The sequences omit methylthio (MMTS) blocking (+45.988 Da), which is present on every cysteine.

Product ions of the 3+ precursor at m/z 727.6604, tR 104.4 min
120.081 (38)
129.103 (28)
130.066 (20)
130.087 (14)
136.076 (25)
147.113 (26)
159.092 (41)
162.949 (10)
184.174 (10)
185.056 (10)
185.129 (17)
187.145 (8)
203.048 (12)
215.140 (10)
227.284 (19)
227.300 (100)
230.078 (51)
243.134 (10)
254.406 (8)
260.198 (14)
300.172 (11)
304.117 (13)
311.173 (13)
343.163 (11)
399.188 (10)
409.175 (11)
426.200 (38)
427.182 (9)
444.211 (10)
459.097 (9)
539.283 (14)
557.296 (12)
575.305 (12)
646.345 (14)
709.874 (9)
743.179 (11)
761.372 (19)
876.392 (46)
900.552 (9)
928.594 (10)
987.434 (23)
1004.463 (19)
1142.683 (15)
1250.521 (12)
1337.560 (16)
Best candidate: DNLTLWTSDMQDDAADEIK, probability 0.99
Modifications: none
Chemical formula: C91H141N23O37S
Precursor mass error: +0.7 ppm
Residues whose order the peaks leave open: D1-N2, W6-T7, D9-M10, A15-E17
Peak annotations: 129.103 [y1-H2O]; 130.087 [y1-NH3]; 147.113 [y1]; 159.092 [imm W]; 187.145 [int. LT-CO]; 215.140 [int. LT]; 230.078 [b2]; 243.134 [int. EI]; 260.198 [y2]; 300.172 [int. LW]; 304.117 [int. TSD]; 343.163 [b3]; 426.200 [b4-H2O]; 427.182 [b4-NH3]; 444.211 [b4]; 539.283 [b5-H2O]; 557.296 [b5]; 575.305 [y5]; 646.345 [y6]; 761.372 [y7]; 876.392 [y8]; 987.434 [y9-NH3]; 1004.463 [y9]; 1250.521 [y11]; 1337.560 [y12]

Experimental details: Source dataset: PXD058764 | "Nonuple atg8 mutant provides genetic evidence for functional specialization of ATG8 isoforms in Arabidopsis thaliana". Source organism: Arabidopsis thaliana. Conditions of this sample: strain: Col-0; material: seedlings, 7-day-old; extract: streptavidin pull-down of biotinylated proteins, on-bead trypsin digest. Enzyme: trypsin. Spectra were recorded on Orbitrap Exploris 480 using HCD fragmentation.